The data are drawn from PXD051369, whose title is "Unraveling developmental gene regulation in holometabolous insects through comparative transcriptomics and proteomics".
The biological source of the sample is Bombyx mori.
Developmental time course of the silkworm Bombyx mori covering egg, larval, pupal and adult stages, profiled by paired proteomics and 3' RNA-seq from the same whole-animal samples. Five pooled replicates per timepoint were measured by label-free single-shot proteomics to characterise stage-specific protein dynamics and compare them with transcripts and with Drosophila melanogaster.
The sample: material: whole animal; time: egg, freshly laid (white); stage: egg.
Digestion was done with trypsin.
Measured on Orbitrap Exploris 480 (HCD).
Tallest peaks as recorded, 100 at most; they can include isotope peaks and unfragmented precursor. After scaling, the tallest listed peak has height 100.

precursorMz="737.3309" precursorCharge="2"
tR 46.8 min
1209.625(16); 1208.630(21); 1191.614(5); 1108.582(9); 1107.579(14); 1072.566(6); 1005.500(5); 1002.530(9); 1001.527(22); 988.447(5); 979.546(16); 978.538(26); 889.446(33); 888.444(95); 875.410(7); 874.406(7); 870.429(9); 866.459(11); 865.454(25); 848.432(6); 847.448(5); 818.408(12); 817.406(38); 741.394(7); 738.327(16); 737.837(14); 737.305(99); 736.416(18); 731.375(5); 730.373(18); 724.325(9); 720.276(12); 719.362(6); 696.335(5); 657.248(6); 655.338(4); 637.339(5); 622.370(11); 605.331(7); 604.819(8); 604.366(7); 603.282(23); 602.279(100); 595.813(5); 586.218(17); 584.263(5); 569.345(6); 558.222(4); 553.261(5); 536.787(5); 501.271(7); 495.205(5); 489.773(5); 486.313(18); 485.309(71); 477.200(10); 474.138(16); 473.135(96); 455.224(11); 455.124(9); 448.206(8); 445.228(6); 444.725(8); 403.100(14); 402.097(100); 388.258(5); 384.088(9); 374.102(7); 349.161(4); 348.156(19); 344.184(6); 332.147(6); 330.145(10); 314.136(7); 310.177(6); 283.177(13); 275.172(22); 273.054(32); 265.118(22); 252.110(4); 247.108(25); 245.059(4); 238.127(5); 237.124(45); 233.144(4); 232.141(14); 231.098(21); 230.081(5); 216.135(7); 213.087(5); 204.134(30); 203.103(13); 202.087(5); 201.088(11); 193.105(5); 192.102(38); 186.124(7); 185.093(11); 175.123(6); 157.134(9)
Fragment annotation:
448.21	y(4)
602.28	y(6) +PG
730.37	y(7) +K
817.41	y(8) +S
888.44	y(9) +A
444.73	y(9)^2
1001.53	y(10) +I
501.27	y(10)^2
1072.57	y(11) +A
536.79	y(11)^2
273.05	b(2) +C[Pyro-carbamidomethyl]E
402.10	b(3) +E
473.14	b(4) +A
586.22	b(5) +I
584.26	y(6)-18
870.43	y(9)-18
384.09	b(3)-18
455.12	b(4)-18
245.06	a(2)
374.10	a(3)
558.22	a(5)
186.12	int(GK)
201.09	int(EA)
216.14	int(SK)
283.18	int(KPG)
455.22	int(PGKGD)
403.10	b(3)+i
445.23	y(9)^2+i
474.14	b(4)+i
603.28	y(6)+i
731.38	y(7)+i
818.41	y(8)+i
889.45	y(9)+i
1002.53	y(10)+i
Possible sequences:
1) C[Pyro-carbamidomethyl]EEAIASKPGKGDE 75%